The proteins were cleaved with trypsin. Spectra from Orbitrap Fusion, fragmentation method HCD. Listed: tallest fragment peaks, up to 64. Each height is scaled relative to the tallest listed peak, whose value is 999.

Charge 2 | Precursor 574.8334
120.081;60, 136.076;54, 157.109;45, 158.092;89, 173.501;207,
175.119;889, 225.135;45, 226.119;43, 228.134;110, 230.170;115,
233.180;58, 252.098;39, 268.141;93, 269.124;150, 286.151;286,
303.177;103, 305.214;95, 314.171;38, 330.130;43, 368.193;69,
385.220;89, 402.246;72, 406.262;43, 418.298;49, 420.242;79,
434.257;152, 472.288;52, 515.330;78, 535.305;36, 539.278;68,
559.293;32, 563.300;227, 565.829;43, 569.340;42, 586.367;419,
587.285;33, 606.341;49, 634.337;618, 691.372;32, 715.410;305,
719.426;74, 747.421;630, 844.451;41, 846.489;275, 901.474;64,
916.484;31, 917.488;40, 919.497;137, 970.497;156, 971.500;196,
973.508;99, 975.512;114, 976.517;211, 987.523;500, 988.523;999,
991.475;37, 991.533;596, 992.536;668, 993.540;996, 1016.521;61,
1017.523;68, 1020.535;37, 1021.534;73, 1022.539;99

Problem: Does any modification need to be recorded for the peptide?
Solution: Yes (a TMTpro tag on the N-terminus).

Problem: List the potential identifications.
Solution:
1. [+304.2071]-EEALVQR - 0.99

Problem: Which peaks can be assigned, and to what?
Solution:
157.11,y1-H2O+
158.09,y1-NH3+
175.12,y1+
286.15,y2-NH3+
303.18,y2+
305.21,tag ion
314.17,internal-EAL
385.22,y3-NH3+
402.25,y3+
406.26,a1+
434.26,b1+
515.33,y4+
535.31,a2+
563.30,b2+
565.83,precursor-H2O++
569.34,y5-NH3+
586.37,y5+
606.34,a3+
634.34,b3+
715.41,y6+
719.43,a4+
747.42,b4+
846.49,b5+

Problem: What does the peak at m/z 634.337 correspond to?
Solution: You are looking at b3+ at m/z 634.337, which corresponds to the first 3 residues (EEA), charge 1+.